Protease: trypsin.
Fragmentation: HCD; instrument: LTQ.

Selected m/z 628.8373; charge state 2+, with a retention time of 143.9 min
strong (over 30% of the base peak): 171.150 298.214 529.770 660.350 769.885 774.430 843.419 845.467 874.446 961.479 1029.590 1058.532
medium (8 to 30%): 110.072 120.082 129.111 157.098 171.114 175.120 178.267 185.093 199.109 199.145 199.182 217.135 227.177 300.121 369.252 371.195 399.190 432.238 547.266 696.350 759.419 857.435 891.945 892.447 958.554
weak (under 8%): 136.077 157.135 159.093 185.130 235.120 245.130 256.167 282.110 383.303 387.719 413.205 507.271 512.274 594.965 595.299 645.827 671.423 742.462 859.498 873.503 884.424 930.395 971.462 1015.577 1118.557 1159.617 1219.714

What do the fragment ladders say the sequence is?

The precursor, m/z 628.8373 with charge state 2+, has neutral mass 1255.660 Da.

y series, reading in from the C-terminus, initial value water plus a proton (19.018):
y1 175.120: +156.102 = R
y3 432.238: +257.118 = possibly A + W, or E + K, or E + Q (order not shown)
y4 547.266: +115.028 = D
y5 660.350: +113.084 = L/I
y6 759.419: +99.069 = V
y7 874.446: +115.027 = D
y8 961.479: +87.033 = S
y9 1058.532: +97.053 = P
Remaining mass between the last y ion and MH+: 198.14 = perhaps V + V

What the steps support is [gap 198.14]PSDVLD[gap 257.118]R; they leave the rest open. L stands for leucine or isoleucine, which have the same mass.

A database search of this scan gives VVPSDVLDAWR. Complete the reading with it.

The gap of 198.14 is VV, calculated 198.137.
The gap of 257.118 is AW, calculated 257.116.
Calculated mass 1255.656 Da; observed 1255.660 Da.

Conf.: 0.99
Peak assignments: 529.770 -> y9²⁺; 1058.532 -> y9; 961.479 -> y8; 874.446 -> y7; 171.150 -> a2; 660.350 -> y5; 300.121 -> int(PSD); 547.266 -> y4; 759.419 -> y6; 175.120 -> y1; 432.238 -> y3; 399.190 -> int(VPSD); 199.145 -> b2; 159.093 -> Imm-W; 512.274 -> int(PSDVL); 282.110 -> int(PSD-H2O)